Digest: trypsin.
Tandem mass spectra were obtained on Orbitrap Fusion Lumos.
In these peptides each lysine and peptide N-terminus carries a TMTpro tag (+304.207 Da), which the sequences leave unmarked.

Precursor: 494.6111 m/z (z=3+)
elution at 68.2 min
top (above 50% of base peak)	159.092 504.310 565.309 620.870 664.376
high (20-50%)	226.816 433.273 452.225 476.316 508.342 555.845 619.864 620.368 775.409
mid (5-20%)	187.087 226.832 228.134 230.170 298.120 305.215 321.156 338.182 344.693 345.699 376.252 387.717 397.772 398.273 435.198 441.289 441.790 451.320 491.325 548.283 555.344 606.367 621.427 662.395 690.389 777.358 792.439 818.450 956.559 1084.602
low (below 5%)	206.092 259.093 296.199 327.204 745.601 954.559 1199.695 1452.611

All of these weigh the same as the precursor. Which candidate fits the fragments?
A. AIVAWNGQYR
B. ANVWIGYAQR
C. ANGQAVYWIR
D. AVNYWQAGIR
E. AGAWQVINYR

Answer E: AGAWQVINYR.

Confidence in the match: firm
What each peak is: 504.310 [b3], 159.092 [imm W], 565.309 [y4], 664.376 [y5], 433.273 [b2], 476.316 [a3], 452.225 [y3], 775.409 [y6-17], 690.389 [b4], 792.439 [y6], 662.395 [a4], 818.450 [b5], 435.198 [y3-17], 376.252 [b1], 305.215 [intact tag], 338.182 [y2], 548.283 [y4-17], 321.156 [y2-17], 228.134 [int QV], 327.204 [int VIN]